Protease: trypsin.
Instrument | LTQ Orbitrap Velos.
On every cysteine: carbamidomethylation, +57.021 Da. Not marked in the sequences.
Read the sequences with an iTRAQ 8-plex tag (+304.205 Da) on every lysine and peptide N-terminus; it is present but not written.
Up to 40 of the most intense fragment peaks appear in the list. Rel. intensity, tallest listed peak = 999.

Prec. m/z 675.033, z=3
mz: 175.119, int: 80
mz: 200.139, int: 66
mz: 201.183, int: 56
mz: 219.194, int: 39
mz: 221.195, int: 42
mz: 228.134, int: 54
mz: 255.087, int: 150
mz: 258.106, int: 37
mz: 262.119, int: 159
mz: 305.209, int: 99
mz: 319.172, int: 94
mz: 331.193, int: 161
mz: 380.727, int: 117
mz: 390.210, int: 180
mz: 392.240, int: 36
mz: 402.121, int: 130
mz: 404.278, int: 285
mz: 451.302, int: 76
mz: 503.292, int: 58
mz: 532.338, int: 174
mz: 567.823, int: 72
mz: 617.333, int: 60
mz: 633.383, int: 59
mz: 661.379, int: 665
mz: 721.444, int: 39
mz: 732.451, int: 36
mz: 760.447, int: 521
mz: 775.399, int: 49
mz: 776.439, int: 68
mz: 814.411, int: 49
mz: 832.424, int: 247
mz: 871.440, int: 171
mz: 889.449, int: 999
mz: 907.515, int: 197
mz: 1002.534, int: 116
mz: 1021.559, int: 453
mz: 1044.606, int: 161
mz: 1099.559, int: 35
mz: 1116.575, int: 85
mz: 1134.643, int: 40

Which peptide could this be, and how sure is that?
VQEVFNIGGTGNIAGSR
Conf.: 0.99

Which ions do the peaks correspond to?
175.119: y1; 200.139: internal NI-CO; 228.134: internal NI; 258.106: internal QE; 262.119: internal FN; 305.209: tag ion; 319.172: y3; 390.210: y4; 404.278: b1; 503.292: y5; 532.338: b2; 617.333: y6; 633.383: a3; 661.379: b3; 732.451: a4; 760.447: b4; 775.399: y8; 814.411: y9-H2O; 832.424: y9; 871.440: y10-H2O; 889.449: y10; 907.515: b5; 1002.534: y11; 1021.559: b6; 1099.559: y12-NH3; 1116.575: y12; 1134.643: b7

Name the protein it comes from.
Translation initiation factor IF-2, chloroplastic (PTTT1_LOCUS47509, A0A8J9XBY4), residues 441 to 457.

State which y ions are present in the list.
y1, y3, y4, y5, y6, y8, y9, y10, y11 and y12.